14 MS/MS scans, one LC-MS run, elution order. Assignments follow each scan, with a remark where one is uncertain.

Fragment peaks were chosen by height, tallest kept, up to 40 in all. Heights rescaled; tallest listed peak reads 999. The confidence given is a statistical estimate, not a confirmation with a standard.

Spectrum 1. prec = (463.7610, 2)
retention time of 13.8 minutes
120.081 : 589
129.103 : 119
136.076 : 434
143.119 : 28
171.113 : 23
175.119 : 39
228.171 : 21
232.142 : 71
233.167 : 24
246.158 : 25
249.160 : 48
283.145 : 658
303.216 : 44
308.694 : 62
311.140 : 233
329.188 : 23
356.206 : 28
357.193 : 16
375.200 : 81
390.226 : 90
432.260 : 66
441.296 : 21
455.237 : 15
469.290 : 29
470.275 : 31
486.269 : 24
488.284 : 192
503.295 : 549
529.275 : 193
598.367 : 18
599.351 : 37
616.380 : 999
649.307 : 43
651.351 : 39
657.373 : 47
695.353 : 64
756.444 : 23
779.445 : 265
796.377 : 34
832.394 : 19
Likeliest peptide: FYIAERK, 0.99
Fragment assignments: immonium F (120.081) | y(1)-H2O (129.103) | immonium Y (136.076) | a(2) (283.145) | y(2) (303.216) | y(5)++ (308.694) | b(2) (311.140) | y(6)++ (390.226) | y(3) (432.260) | int IAER (470.275) | y(4)-NH3 (486.269) | y(4) (503.295) | y(5)-H2O (598.367) | y(5)-NH3 (599.351) | y(5) (616.380) | y(6) (779.445)

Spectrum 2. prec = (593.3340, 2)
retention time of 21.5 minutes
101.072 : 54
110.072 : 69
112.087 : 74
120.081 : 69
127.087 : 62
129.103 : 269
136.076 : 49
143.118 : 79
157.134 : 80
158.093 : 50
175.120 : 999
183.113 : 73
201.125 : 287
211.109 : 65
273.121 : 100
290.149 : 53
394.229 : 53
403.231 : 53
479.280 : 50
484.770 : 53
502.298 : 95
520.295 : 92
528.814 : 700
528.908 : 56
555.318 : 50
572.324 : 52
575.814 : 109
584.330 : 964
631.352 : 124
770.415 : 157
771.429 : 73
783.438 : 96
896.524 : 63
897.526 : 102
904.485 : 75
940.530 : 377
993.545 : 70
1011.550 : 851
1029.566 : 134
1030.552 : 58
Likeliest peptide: EVGLREVIDR, 0.99
Fragment assignments: immonium R-NH3 (112.087) | y(1)-NH3 (158.093) | y(1) (175.120) | a(2) (201.125) | b(2)-H2O (211.109) | y(2)-NH3 (273.121) | y(2) (290.149) | y(6)++ (394.229) | y(3) (403.231) | y(8)++ (479.280) | y(4) (502.298) | y(9)-NH3++ (520.295) | y(9)++ (528.814) | parent-H2O++ (584.330) | y(6)-NH3 (770.415) | b(7) (783.438) | b(8) (896.524) | y(8)-NH3 (940.530) | b(9)-H2O (993.545) | b(9) (1011.550)

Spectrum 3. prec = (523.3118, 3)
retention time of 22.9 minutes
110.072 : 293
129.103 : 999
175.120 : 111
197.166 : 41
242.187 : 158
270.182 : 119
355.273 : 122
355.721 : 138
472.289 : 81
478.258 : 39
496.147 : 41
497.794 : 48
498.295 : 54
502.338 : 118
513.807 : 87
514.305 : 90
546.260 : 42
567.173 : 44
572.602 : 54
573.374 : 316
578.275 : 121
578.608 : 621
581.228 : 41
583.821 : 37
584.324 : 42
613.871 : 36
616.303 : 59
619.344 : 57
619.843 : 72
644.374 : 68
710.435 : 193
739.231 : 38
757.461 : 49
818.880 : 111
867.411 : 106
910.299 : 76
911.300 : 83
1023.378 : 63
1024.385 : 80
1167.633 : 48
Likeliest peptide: LGQVGDKIIATPISR, 0.90
Fragment assignments: y(1) (175.120) | y(4) (472.289) | b(10)++ (498.295) | y(6) (644.374) | y(7) (757.461)

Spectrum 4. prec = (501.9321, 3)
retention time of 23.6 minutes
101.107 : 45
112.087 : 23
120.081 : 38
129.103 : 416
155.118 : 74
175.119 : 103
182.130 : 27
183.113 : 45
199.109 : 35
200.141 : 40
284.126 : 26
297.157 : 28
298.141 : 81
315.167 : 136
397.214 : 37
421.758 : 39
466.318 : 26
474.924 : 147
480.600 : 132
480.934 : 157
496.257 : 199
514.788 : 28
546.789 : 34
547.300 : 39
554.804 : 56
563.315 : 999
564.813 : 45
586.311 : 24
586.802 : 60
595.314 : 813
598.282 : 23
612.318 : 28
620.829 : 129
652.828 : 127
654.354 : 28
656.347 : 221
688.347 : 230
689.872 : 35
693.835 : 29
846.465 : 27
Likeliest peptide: KADPGELM(ox)MALRR, 0.55; or KADPGELMM(ox)ALRR, 0.45
The fragments leave the site open.
Fragment assignments for the first candidate: a(1) (101.107) | immonium R-NH3 (112.087) | y(1) (175.119) | b(2)-H2O (182.130) | b(2)-NH3 (183.113) | b(2) (200.141) | int ADP (284.126) | b(3)-H2O (297.157) | b(3)-NH3 (298.141) | b(3) (315.167) | y(6)++ (397.214) | parent-CH4SO+++ (480.600) | parent-CH4SO+++ M+1 (480.934) | parent-NH3+++ (496.257) | y(9)-CH4SO++ (514.788) | y(9)++ (546.789) | y(10)-CH4SO++ (563.315) | y(10)-H2O++ (586.311) | y(10)-NH3++ (586.802) | y(10)++ (595.314) | b(6) (598.282) | y(11)-CH4SO++ (620.829) | y(11)++ (652.828) | y(12)-CH4SO++ (656.347) | y(12)++ (688.347)

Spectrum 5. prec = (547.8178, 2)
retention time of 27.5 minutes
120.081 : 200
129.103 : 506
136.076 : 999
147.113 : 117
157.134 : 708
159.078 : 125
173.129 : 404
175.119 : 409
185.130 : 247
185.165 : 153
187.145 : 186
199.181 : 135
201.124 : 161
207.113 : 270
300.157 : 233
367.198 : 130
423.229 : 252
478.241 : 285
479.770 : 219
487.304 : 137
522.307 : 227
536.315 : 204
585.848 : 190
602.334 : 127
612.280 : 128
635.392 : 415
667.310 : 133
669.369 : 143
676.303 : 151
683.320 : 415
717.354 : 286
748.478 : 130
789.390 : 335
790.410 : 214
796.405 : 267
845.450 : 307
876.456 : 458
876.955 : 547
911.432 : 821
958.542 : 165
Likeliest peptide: TGSTILAIYR, 0.99
Fragment assignments: immonium Y (136.076) | b(2) (159.078) | y(1) (175.119) | y(4) (522.307) | y(5) (635.392) | y(6) (748.478)
Probably mixed in: RPDGSYIKFDENAAVIIKDDKSPR (5+, m/z 547.69): y(4) (487.304) | y(5) (602.334) | y(6) (717.354) | b(7) (789.390) | y(7) (845.450) | y(8) (958.542)

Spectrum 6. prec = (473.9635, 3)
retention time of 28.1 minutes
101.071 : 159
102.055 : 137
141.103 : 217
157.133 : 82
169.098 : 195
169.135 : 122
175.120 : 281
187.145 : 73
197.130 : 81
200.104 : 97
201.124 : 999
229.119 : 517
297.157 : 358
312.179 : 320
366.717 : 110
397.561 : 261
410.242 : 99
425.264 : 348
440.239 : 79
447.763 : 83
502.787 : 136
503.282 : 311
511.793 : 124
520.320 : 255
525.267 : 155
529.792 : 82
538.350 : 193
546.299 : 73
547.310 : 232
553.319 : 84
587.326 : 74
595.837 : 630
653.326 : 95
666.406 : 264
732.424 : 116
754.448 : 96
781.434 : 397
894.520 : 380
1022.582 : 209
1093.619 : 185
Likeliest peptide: ALPVPVAINELKR, 0.60
Fragment assignments: immonium E (102.055) | a(2) (157.133) | y(1) (175.120) | y(9)++ (520.320) | y(12)-NH3++ (666.406) | y(6)-H2O (754.448) | y(9)-NH3 (1022.582)
Probably mixed in: VEPAQLDQLLHR (3+, m/z 473.60): b(2) (229.119) | y(2) (312.179) | y(3) (425.264) | b(5) (525.267) | y(4) (538.350) | y(6) (781.434) | y(7) (894.520) | y(9) (1093.619)

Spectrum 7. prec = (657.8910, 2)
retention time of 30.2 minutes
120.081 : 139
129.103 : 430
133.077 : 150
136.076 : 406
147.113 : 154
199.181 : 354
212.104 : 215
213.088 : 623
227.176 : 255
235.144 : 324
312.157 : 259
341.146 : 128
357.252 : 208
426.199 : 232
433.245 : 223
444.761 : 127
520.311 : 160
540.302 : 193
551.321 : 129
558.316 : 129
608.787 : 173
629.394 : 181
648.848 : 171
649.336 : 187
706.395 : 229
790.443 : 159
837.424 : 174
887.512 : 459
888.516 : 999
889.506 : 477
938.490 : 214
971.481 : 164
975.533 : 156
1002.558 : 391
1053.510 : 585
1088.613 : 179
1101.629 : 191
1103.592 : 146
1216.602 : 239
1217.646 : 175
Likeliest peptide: LLLEQM(ox)TLPLK, 0.90
Fragment assignments: y(1)-H2O (129.103) | y(1) (147.113) | a(2) (199.181) | b(2) (227.176) | y(3) (357.252) | y(8) (975.533) | y(9) (1088.613)

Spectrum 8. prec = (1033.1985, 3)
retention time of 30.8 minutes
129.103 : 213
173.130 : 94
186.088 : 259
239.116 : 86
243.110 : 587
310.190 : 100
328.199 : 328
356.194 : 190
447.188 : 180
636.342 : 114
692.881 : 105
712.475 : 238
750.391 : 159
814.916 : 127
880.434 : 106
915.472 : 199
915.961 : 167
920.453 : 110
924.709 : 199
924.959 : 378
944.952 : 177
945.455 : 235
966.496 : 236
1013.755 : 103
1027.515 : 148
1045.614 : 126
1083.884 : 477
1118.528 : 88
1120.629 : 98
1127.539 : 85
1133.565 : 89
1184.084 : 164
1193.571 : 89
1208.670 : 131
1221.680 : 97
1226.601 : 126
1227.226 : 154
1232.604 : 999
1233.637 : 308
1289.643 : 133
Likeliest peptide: SLGPFEPHRLHLDEMEYTTMPQVLKK selected as M+1, 0.90
Fragment assignments: y(1)-H2O (129.103) | a(2) (173.130) | b(11)++ (636.342) | b(12)++ (692.881) | y(6) (712.475) | b(13)++ (750.391) | b(14)++ (814.916) | b(15)++ (880.434) | b(16)++ (944.952) | b(16)++ M+1 (945.455) | y(9) (1045.614) | b(19)-H2O++ (1118.528) | b(19)++ (1127.539) | y(10) (1208.670) | y(20)++ (1233.637) | y(21)-NH3++ (1289.643)

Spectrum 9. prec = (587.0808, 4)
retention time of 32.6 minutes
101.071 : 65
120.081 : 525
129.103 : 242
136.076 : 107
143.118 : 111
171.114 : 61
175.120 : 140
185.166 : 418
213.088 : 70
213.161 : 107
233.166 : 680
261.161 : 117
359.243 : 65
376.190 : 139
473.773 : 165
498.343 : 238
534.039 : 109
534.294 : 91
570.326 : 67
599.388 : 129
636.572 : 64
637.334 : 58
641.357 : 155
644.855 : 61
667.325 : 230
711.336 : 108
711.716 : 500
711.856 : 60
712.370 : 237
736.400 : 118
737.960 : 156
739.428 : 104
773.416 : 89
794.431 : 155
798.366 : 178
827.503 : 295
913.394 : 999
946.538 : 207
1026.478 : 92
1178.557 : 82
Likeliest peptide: VIPDYPREGISYKDITPLLR, 0.90
Fragment assignments: immonium Y (136.076) | y(1) (175.120) | a(2) (185.166) | b(2) (213.161) | y(4) (498.343) | y(18)++++ (534.039) | y(18)++++ M+1 (534.294) | y(5) (599.388) | y(18)+++ (711.716) | y(7) (827.503)
Probably mixed in: FIDMGFNAMK (2+, m/z 587.28): b(2) (261.161) | b(3) (376.190) | y(6) (667.325) | y(7) (798.366) | y(8) (913.394) | y(9) (1026.478)

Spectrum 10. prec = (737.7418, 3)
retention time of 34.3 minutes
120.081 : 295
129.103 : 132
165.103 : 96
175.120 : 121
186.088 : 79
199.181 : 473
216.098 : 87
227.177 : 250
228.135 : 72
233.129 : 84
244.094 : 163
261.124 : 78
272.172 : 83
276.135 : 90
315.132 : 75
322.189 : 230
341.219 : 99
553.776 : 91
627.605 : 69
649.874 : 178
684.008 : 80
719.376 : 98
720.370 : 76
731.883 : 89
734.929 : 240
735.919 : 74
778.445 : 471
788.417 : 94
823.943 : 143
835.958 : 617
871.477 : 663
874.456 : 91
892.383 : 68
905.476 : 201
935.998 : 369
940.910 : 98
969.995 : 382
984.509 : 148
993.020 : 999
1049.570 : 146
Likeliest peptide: ILNEADSGLMAVVASQRPLAR, 0.90
Fragment assignments: y(1) (175.120) | a(2) (199.181) | int SQ (216.098) | b(2) (227.177) | int LN (228.135) | int NE (244.094) | int NEA (315.132) | b(3) (341.219) | y(12)++ (649.874) | y(14)++ (734.929) | y(15)++ (778.445) | y(16)++ (835.958) | y(17)++ (871.477) | y(18)++ (935.998) | y(19)-NH3++ (984.509) | y(19)++ (993.020) | y(20)++ (1049.570)

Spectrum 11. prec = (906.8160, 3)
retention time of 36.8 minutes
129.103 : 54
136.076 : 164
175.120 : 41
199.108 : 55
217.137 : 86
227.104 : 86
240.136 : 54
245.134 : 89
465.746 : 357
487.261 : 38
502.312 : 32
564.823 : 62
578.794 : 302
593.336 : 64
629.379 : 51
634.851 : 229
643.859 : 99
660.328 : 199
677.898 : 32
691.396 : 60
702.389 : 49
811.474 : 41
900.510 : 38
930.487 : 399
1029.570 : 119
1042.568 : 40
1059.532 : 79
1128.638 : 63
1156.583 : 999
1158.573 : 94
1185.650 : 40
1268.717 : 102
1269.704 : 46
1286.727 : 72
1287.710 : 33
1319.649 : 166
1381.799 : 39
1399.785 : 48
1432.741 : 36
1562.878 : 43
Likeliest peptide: MLLEKTIAEVGTLYPEPMAEAQKR, 0.99
Fragment assignments: immonium Y (136.076) | y(1) (175.120) | int PE-CO (199.108) | a(2) (217.137) | int PE (227.104) | b(2) (245.134) | y(8)++ (465.746) | b(4) (487.261) | y(4) (502.312) | b(10)++ (564.823) | y(10)++ (578.794) | b(11)++ (593.336) | b(12)-H2O++ (634.851) | b(12)++ (643.859) | y(11)++ (660.328) | b(13)-H2O++ (691.396) | y(6) (702.389) | b(7)-H2O (811.474) | y(8) (930.487) | b(9) (1029.570) | y(9) (1059.532) | b(10) (1128.638) | y(10) (1156.583) | b(11) (1185.650) | b(12) (1286.727) | y(11) (1319.649) | b(13)-H2O (1381.799) | b(13) (1399.785) | y(12) (1432.741) | b(14) (1562.878)

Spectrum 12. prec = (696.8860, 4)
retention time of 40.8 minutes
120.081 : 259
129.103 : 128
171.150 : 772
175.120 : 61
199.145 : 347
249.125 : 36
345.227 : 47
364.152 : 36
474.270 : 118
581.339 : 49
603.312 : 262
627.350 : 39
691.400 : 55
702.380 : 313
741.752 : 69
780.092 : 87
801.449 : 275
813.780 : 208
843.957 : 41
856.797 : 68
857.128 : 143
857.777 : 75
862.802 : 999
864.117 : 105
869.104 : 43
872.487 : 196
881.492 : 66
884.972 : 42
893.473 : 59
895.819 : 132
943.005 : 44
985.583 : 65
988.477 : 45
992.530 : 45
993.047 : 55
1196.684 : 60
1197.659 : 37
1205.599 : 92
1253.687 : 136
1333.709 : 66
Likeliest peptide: VVFTDIWRDGTLKGPNLAVVEEVAR, 0.99
Fragment assignments: immonium F (120.081) | a(2) (171.150) | y(1) (175.120) | b(2) (199.145) | int FT (249.125) | y(3) (345.227) | int FTD (364.152) | y(4) (474.270) | y(5) (603.312) | y(12)++ (627.350) | y(13)++ (691.400) | y(6) (702.380) | y(20)+++ (741.752) | y(21)+++ (780.092) | y(7) (801.449) | y(22)+++ (813.780) | y(23)+++ (862.802) | y(8) (872.487) | y(24)+++ (895.819) | y(9) (985.583) | b(18)++ (992.530) | y(11) (1196.684) | y(12) (1253.687)

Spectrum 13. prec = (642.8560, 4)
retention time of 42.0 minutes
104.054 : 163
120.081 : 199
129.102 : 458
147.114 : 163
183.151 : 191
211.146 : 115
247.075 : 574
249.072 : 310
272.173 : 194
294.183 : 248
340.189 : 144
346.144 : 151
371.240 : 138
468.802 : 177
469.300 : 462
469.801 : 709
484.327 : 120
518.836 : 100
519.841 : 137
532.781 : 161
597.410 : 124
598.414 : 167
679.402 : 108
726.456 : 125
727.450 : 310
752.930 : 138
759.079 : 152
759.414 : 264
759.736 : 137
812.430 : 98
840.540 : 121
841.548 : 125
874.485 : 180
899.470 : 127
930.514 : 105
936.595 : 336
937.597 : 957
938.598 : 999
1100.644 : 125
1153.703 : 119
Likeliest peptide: VASRVVFDLIKEFPPDAFKDFK, 0.90
Fragment assignments: immonium F (120.081) | y(1)-H2O (129.102) | y(1) (147.114) | y(2) (294.183) | y(9)++ (532.781) | b(12)++ (679.402) | b(13)++ (752.930) | b(20)+++ (759.079) | b(20)+++ M+1 (759.414) | b(8) (874.485) | b(10) (1100.644)

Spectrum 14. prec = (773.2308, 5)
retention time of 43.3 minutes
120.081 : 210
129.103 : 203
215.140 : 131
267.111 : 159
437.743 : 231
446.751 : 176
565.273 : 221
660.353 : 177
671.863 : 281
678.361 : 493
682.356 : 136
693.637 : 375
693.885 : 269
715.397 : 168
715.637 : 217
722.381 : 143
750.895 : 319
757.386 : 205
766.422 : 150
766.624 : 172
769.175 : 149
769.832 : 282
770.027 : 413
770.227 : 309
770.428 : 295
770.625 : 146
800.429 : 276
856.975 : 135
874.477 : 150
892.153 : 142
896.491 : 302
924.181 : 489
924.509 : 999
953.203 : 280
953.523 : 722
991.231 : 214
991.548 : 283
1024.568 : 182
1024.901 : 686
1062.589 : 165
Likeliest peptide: EHGLQIITLSPEEKAAWDKILKPIQDKYVEELK, 0.60
Fragment assignments: y(1)-H2O (129.103) | b(2) (267.111) | b(8)-H2O++ (437.743) | b(8)++ (446.751) | b(5) (565.273) | b(6)-H2O (660.353) | b(6) (678.361) | parent-NH3^5 (769.832) | parent-NH3^5 M+1 (770.027) | parent-NH3^5 M+2 (770.227) | parent-NH3^5 M+3 (770.428) | b(8)-H2O (874.477) | y(23)+++ (924.181) | y(23)+++ M+1 (924.509) | y(26)+++ (1024.568)

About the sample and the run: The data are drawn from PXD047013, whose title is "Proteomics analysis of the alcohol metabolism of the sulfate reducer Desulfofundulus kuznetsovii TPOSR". The specimen is from Desulfofundulus sp. TPOSR. Sample details: strain: TPOSR (DSM 110707); genome: GCF_011393055.1; material: cells; treatment: lactate (20 mM) as electron donor; time: mid-exponential phase. The proteins had been digested by trypsin. Fragmentation was carried out by HCD, with Orbitrap Exploris 480 as the instrument.